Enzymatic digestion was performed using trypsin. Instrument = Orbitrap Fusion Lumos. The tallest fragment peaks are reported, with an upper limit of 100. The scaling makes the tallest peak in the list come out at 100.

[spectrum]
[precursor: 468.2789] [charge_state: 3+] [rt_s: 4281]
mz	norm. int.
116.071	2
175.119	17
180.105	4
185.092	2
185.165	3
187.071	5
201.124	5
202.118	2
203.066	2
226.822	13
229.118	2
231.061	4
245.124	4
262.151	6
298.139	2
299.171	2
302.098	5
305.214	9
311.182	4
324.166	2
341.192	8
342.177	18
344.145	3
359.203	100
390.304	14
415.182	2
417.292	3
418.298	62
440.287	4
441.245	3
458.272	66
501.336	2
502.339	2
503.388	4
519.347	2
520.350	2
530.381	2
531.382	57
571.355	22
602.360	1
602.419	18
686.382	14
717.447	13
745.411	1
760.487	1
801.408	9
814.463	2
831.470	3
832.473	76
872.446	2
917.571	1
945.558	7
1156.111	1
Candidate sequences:
#1 [+304.2071]-LLADDIVPSR 0.99
Mods: a TMTpro tag on the N-terminus
Elemental formula: C56[13C]7H108N14[15N]2O19
Monoisotopic mass: 1401.8152 Da
Precursor mass error: -0.2 ppm
Explained intensity: 91%
Observed mass: 1401.815 Da
Order not fixed by the main ion series: none
Explained peaks: 359.20 y3 | 832.47 b5 | 458.27 y4 | 418.30 b1 | 531.38 b2 | 571.36 y5 | 602.42 b3 | 342.18 y3-NH3 | 175.12 y1 | 390.30 a1 | 686.38 y6 | 717.45 b4 | 801.41 y7 | 305.21 tag ion | 341.19 y3-H2O | 945.56 b6 | 262.15 y2 | 187.07 internal AD | 302.10 internal ADD | 201.12 internal DI-CO | 180.11 y3^2+ | 245.12 y2-NH3 | 231.06 internal DD | 503.39 a2 | 441.25 y4-NH3 | 344.15 internal DDI | 814.46 b5-H2O | 872.45 y8 | 185.09 internal PS | 229.12 internal DI | 415.18 internal LADD | 203.07 internal DD-CO